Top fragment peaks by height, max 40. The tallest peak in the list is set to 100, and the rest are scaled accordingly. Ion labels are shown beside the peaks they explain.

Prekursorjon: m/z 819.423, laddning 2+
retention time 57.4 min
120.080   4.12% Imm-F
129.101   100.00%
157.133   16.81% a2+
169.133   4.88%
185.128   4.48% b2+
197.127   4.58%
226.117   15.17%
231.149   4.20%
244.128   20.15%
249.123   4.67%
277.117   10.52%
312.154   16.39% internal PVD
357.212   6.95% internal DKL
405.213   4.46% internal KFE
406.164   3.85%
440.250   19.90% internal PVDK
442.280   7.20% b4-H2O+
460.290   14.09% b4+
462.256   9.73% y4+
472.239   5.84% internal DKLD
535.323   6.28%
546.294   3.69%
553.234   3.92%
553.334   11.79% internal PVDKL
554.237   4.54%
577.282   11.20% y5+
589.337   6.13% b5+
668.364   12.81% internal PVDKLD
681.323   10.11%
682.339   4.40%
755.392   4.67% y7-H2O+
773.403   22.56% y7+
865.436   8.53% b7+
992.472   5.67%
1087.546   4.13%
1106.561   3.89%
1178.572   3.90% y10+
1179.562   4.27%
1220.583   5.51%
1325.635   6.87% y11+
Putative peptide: AIKFEFEPVDKLDS 0.99
Modifications: none; Elemental formula: C76H116N16O24; Explained intensity: 47%; Backbone bonds with an ion: 7 of 13; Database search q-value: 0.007

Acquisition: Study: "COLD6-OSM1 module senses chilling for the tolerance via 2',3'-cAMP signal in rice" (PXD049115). The sample under study is from Oryza sativa. Sample conditions: material: seedling; genotype: COLD6ind-GFP transgenic; treatment: chilling 4 °C; time: 1 h chilling, three-leaf stage; extract: anti-GFP co-immunoprecipitation. Digestion enzyme: trypsin. Fragment spectra were generated by HCD and measured on Orbitrap Fusion Lumos.